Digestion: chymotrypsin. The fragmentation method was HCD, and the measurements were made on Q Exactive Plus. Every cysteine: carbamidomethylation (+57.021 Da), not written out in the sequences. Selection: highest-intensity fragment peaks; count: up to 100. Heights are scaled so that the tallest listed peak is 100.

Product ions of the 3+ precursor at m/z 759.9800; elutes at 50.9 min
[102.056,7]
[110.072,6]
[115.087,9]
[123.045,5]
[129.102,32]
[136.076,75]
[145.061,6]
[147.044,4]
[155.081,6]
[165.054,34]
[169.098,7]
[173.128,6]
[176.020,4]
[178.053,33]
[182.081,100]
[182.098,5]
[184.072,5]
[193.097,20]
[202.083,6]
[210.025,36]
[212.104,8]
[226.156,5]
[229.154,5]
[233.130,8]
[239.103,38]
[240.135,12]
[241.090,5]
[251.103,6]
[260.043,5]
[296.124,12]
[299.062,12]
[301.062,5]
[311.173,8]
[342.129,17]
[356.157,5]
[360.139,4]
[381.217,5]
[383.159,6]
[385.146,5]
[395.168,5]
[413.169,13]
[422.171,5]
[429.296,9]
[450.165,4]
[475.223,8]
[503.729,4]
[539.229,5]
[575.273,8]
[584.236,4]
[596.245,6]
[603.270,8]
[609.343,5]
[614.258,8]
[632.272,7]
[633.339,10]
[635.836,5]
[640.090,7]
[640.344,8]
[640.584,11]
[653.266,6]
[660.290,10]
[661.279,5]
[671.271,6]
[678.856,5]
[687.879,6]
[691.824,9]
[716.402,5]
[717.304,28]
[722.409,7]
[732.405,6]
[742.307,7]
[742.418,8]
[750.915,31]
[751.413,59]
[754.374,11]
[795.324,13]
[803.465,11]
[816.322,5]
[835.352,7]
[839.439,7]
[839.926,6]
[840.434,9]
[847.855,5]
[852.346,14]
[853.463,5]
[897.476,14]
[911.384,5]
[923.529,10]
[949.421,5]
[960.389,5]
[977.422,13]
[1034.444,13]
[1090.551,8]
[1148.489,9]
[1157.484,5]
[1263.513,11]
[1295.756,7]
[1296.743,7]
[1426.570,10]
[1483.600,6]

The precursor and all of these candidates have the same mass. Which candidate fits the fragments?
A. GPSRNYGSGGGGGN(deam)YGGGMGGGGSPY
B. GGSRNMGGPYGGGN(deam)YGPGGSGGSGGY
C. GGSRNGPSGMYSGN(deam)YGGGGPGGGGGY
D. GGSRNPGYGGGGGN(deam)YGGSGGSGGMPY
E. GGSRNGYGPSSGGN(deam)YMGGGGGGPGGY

B
Series b and y, matched ions: 2 for A, 20 for B, 4 for C, 2 for D and 5 for E.

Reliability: 0.98
What each peak is: 136.08 imm Y, 182.08 y1, 184.07 b3-H2O, 202.08 b3, 212.10 GGP internal, 239.10 y2, 296.12 y3, 356.16 PGGSG internal, 383.16 y4, 422.17 y5-H2O, 575.27 a6, 584.24 y7, 603.27 b6, 632.27 b14++, 660.29 b7, 717.30 b8, 742.31 b16++, 795.32 y10, 847.86 b19++, 852.35 y11, 911.38 b21-NH3++, 960.39 b10-NH3, 977.42 b10, 1034.44 b11, 1148.49 b13, 1263.51 b14, 1426.57 b15, 1483.60 b16